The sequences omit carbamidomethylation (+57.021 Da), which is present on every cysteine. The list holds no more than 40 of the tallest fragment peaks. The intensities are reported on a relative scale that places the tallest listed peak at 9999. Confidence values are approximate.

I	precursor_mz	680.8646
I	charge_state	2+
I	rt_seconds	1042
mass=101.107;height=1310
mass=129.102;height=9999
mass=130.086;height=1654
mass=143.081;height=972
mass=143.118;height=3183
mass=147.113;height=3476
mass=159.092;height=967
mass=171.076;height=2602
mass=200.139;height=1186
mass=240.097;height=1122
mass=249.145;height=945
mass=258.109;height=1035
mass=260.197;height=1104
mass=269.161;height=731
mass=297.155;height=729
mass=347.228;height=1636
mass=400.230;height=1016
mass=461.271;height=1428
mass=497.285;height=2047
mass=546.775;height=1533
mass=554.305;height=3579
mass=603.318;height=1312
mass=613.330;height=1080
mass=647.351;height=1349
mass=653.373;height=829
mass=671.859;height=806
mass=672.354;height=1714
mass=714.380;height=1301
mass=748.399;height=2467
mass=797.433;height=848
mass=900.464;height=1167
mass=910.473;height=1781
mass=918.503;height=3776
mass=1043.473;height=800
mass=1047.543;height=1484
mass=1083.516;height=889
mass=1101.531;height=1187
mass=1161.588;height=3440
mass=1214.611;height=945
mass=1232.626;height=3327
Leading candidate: KANEGLTWNSLK
Certainty: 99%
Next best: none close
Calculated mass: 1359.7147 Da
Error: -0.0 ppm
Intensity explained: 67%
Observed mass: 1359.715 Da
Ion assignments:
101.107,a1
129.102,y1-18
130.086,y1-17
147.113,y1
159.092,W immonium
200.139,b2
260.197,y2
297.155,b3-17
347.228,y3
461.271,y4
613.330,b6
647.351,y5
671.859,p-18^2
672.354,p-17^2
714.380,b7
748.399,y6
900.464,b8
918.503,y8
1047.543,y9
1083.516,b10-18
1101.531,b10
1161.588,y10
1214.611,b11
1232.626,y11

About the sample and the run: enzyme=trypsin. Instrument of acquisition: Orbitrap Exploris 480.